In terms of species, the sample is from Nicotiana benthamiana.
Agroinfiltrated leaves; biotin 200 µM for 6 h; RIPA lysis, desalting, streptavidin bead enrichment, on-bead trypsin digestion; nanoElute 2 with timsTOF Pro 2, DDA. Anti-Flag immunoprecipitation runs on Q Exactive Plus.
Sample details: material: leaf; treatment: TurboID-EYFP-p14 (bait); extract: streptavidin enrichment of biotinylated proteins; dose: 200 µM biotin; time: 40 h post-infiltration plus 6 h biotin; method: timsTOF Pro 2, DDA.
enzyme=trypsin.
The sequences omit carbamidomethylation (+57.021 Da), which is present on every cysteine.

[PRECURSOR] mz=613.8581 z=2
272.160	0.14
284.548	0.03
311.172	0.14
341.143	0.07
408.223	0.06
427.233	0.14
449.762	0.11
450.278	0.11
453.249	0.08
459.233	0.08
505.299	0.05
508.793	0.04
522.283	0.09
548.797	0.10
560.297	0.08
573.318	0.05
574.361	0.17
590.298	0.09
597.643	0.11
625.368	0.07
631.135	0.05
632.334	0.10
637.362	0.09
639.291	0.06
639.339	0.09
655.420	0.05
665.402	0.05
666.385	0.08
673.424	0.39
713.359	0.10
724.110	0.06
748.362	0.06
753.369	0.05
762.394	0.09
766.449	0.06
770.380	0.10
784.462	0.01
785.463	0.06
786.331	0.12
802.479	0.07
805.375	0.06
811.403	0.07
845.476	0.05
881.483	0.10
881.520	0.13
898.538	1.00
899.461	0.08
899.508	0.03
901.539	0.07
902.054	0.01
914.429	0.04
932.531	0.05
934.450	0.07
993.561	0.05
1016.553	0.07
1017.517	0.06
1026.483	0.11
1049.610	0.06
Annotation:
| m/z | ion |
|---|---|
| 311.172 | b3-H2O |
| 408.223 | b4-H2O |
| 453.249 | internal QPQV |
| 548.797 | y10-NH3++ |
| 574.361 | y5 |
| 655.420 | y6-H2O |
| 665.402 | internal PQVINL |
| 673.424 | y6 |
| 766.449 | b7 |
| 784.462 | y7-NH3 |
| 881.520 | y8-NH3 |
| 898.538 | y8 |
| 993.561 | b9 |
What it could be:
1. LSQPQVINLSK (confidence 0.99)
Modifications: none | Chemical formula: C54H95N15O17 | Mass error: -1.1 ppm | Matched intensity: 41% | Order not shown by the fragments: L1-Q3, P4-Q5, N8-L9, S10-K11